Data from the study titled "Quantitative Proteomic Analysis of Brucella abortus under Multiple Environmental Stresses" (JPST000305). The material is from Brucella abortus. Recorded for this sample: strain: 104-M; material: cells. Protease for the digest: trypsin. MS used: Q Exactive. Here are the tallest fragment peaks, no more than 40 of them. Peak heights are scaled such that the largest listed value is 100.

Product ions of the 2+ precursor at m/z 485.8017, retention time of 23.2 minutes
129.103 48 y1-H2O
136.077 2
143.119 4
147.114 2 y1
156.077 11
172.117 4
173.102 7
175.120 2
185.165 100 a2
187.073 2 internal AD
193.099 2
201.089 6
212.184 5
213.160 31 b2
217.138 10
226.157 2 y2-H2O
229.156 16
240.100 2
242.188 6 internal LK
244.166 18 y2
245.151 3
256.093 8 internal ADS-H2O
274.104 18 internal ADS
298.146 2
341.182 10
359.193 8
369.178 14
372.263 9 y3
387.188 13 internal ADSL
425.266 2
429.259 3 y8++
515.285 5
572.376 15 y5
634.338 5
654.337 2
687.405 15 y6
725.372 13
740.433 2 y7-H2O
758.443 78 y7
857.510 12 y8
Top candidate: LVADSLKPK
Confidence: 0.99
PTMs: none; Chemical formula: C44H79N11O13; Calculated mass: 969.5859 Da; Error: +3.1 ppm; Intensity explained: 74%; Cleavages seen: 7 of 8; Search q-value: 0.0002; Protein's organism: Brucella abortus